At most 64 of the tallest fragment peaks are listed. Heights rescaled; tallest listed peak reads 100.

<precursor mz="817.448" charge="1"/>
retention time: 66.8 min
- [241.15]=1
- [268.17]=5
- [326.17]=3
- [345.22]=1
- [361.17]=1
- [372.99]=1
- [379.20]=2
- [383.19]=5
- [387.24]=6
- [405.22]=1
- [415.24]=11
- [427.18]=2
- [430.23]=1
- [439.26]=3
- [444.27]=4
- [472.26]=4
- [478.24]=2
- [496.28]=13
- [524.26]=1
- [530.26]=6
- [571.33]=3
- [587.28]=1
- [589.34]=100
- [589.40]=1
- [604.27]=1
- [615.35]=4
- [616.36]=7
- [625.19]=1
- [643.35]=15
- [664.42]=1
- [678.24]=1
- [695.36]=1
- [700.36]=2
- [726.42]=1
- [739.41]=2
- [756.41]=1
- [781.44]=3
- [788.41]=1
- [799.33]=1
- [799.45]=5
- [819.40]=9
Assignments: 379.20 = y4, 589.34 = y6, 326.17 = b3, 439.26 = b4, 496.28 = b5, 643.35 = b6, 700.36 = b7, 615.35 = a6, 268.17 = int. PLG, 415.24 = int. PLGF, 472.26 = int. PLGFG
Interpretation: DIPLGFGV (prob. 99%)
Modified residues: none
Formula: C39H60N8O11
Theoretical neutral mass: 816.4382 Da
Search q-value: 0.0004
Protein: 60S ribosome subunit biogenesis protein NIP7 homolog (NIP7, Q9Y221)
Species: Homo sapiens
Observed mass: 816.441 Da
Residues the ladder does not order: D1-I2

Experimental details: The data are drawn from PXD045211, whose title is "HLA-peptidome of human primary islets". The analysed material came from Homo sapiens. The sample: material: pancreatic islets; clinical group: non-diabetic donor; treatment: none (untreated); extract: HLA class I-bound peptides (W6/32 immunoprecipitation). Protease treatment was omitted before the peptides were measured. MS instrument: timsTOF SCP.